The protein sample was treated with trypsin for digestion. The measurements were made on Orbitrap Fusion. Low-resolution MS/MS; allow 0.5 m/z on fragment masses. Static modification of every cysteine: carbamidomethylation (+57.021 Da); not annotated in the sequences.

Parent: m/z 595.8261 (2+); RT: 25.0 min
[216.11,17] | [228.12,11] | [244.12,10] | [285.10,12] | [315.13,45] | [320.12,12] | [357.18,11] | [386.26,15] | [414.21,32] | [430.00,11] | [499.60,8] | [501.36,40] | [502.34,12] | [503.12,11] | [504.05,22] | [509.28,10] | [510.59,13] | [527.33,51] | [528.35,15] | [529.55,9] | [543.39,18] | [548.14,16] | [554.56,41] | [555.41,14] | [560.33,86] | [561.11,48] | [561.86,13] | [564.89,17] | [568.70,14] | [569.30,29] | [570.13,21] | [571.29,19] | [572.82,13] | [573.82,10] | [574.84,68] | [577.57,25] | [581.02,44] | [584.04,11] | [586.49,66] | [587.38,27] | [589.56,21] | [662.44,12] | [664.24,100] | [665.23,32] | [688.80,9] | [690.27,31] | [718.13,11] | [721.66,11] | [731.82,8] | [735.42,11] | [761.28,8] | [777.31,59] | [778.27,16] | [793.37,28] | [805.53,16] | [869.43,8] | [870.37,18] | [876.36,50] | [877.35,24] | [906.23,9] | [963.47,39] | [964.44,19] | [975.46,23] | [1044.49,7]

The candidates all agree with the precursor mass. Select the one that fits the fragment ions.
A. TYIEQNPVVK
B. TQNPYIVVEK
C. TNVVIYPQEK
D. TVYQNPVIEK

C, namely TNVVIYPQEK. Compare the matched b and y ions: 1 for A, 2 for B, 11 for C and 2 for D.

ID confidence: firm
Annotated peaks: 501.36 -> y4, 664.24 -> y5, 777.31 -> y6, 876.36 -> y7, 975.46 -> y8, 216.11 -> b2, 315.13 -> b3, 414.21 -> b4, 527.33 -> b5, 690.27 -> b6, 1044.49 -> b9, 509.28 -> b5-H2O, 586.49 -> p-H2O^2, 502.34 -> y4 M+1, 528.35 -> b5 M+1, 665.23 -> y5 M+1, 778.27 -> y6 M+1, 877.35 -> y7 M+1